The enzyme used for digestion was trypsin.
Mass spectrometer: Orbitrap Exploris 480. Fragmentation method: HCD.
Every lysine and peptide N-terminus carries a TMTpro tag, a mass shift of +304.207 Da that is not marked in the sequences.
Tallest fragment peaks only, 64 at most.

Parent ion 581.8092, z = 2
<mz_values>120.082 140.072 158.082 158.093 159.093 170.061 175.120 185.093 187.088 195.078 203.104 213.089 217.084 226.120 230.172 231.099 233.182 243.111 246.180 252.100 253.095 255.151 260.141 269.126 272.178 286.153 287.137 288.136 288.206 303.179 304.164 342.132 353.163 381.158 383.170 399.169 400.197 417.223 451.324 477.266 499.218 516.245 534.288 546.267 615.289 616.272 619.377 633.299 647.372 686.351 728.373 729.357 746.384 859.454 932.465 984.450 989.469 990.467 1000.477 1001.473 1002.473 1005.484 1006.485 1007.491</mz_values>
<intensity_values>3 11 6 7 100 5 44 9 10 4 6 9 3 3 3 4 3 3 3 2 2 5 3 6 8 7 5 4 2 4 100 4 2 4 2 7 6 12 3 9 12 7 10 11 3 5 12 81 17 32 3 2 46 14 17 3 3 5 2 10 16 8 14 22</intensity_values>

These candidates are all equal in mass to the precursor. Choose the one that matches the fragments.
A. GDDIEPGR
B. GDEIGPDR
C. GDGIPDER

C, sequence GDGIPDER.

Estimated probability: 0.95
Peak identities: y1-NH3 = 158.093, y1 = 175.120, y2-H2O = 286.153, y2-NH3 = 287.137, y2 = 304.164, PDE internal = 342.132, b2 = 477.266, y4-NH3 = 499.218, y4 = 516.245, b3 = 534.288, a4 = 619.377, b4 = 647.372, y6 = 686.351, b6 = 859.454